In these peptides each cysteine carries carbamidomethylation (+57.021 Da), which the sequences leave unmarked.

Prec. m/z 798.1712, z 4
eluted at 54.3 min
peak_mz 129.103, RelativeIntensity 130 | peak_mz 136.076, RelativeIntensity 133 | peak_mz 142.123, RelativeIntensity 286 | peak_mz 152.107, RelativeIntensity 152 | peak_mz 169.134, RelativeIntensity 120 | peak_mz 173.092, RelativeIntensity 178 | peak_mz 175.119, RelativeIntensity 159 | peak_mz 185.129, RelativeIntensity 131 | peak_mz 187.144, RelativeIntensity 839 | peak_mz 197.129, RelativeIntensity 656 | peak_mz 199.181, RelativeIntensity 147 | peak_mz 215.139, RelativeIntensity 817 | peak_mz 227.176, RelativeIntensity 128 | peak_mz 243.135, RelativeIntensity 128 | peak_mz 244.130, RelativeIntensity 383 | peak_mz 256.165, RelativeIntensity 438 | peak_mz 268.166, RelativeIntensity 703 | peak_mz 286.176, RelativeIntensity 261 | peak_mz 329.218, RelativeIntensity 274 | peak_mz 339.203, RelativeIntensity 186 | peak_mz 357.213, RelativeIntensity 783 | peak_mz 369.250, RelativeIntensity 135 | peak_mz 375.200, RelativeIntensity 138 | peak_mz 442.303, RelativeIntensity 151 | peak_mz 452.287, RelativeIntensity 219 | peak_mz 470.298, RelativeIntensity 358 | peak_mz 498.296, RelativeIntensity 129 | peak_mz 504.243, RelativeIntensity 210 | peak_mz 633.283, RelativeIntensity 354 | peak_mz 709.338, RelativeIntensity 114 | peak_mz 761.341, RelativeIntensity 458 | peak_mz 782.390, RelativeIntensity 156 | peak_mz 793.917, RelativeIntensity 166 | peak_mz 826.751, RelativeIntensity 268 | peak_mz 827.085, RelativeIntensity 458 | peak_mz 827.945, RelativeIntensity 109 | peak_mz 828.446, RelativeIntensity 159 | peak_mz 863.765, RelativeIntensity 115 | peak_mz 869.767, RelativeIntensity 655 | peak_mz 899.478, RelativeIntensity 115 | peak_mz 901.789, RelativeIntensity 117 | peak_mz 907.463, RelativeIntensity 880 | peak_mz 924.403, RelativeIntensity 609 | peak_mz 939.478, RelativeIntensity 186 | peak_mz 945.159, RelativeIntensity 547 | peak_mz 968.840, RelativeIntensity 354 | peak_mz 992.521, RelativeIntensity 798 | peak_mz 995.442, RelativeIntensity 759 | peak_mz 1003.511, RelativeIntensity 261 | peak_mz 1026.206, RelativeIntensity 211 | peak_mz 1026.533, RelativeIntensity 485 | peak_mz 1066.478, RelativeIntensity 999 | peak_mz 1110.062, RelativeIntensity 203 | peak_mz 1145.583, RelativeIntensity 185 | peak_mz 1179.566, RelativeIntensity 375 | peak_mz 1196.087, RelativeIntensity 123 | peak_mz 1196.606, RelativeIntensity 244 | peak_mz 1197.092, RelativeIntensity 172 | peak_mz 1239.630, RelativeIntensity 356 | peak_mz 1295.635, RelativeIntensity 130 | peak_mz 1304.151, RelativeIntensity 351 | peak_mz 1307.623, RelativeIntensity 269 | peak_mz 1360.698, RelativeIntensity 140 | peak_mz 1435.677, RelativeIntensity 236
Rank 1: LTAALLESTANVKQWKQQLAAYQEEAER (secure, 99%)
Calculated monoisotopic mass: 3188.6466 Da
Mass error: +2.9 ppm
Intensity explained: 91%
From protein: Homer protein homolog 1 (HOMER1, Q86YM7)
Taxon: Homo sapiens
Order taken from the database: N11-V12, Q14-W15, A26-E27
Assigned peaks: {"imm. Y": 136.08, "internal TA": 173.09, "y1": 175.12, "internal AL": 185.13, "a2": 187.14, "b2-H2O": 197.13, "internal LL-CO": 199.18, "b2": 215.14, "internal LL": 227.18, "internal LE": 243.14, "internal TAA": 244.13, "internal AAL": 256.17, "b3-H2O": 268.17, "b3": 286.18, "a4": 329.22, "b4-H2O": 339.20, "b4": 357.21, "internal AALL": 369.25, "y3": 375.20, "a5": 442.30, "b5-H2O": 452.29, "b5": 470.30, "y4": 504.24, "y5": 633.28, "y12-H2O 2+": 709.34, "y6": 761.34, "y13 2+": 782.39, "prec-NH3 4+": 793.92, "y21 3+": 826.75, "y21 3+ isotope": 827.09, "y22 3+": 869.77, "y23 3+": 907.46, "y7": 924.40, "y15 2+": 939.48, "y24 3+": 945.16, "y25 3+": 968.84, "y26 3+": 992.52, "y8": 995.44, "y16 2+": 1003.51, "y27 3+": 1026.21, "y27 3+ isotope": 1026.53, "y9": 1066.48, "y18 2+": 1110.06, "y19 2+": 1145.58, "y10": 1179.57, "y20 2+": 1196.09, "y21 2+": 1239.63, "y22-NH3 2+": 1295.64, "y22 2+": 1304.15, "y11": 1307.62, "y23 2+": 1360.70, "y12": 1435.68}

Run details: Sample from Homo sapiens. Digestion enzyme: trypsin. Fragmentation: HCD.